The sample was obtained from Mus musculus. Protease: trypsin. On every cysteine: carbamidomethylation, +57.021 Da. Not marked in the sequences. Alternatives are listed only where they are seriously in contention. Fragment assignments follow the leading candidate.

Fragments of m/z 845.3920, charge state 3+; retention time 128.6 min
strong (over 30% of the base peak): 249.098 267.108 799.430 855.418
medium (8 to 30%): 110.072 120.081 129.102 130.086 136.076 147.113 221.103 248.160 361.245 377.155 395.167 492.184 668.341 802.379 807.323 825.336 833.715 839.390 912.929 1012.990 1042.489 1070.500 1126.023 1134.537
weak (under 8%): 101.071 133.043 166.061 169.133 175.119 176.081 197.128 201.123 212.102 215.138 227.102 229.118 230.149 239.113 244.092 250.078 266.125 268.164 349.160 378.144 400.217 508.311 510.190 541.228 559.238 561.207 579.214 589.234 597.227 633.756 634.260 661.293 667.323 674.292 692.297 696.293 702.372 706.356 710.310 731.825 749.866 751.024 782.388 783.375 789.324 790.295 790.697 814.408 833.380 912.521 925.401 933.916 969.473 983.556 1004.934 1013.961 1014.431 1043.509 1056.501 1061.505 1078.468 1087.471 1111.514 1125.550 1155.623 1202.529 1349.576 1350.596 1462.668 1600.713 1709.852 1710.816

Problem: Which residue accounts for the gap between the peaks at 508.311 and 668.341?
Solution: Measured gap 160.030 versus residue mass 160.031: a match to cysteine (C) with carbamidomethylation.

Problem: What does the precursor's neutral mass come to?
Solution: 2533.154 Da [(m/z − 1.00728) × 3].

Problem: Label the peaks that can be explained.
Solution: y14 2+ (855.418), b2 (267.108), b2-H2O (249.098), y2 (248.160), immonium F (120.081), y18 2+ (1070.500), y19 2+ (1134.537), b7-H2O (807.323), y19-NH3 2+ (1126.023), y1-H2O (129.102), y5 (668.341), y1 (147.113), b3-H2O (377.155), b3 (395.167), y17 2+ (1012.990), b7 (825.336), precursor-H2O 3+ (839.390), immonium H (110.072), b4-H2O (492.184), y20 3+ (802.379), y15 2+ (912.929), y3 (361.245), y1-NH3 (130.086), y16 2+ (969.473), b5-H2O (579.214), y2-H2O (230.149), y8 (1043.509), immonium C(cam) (133.043), a2 (239.113), internal HQ (266.125), internal LT-H2O (197.128), y6 (783.375), b4 (510.190), immonium Q (101.071), b6-H2O (692.297), internal PN (212.102), b16-NH3 2+ (925.401), y11 2+ (706.356), internal SL (201.123), y4 (508.311), y12 2+ (749.866), b16 2+ (933.916), b18 2+ (1087.471), internal QD (244.092), internal LT (215.138), b5 (597.227), b3-NH3 (378.144), b17-H2O 2+ (1004.934), y18-H2O 2+ (1061.505), b6 (710.310), internal LD (229.118), b18-H2O 2+ (1078.468)

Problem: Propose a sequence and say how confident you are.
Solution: EHQDSLDPNSPRDFIDCFLTK (very high, 99%)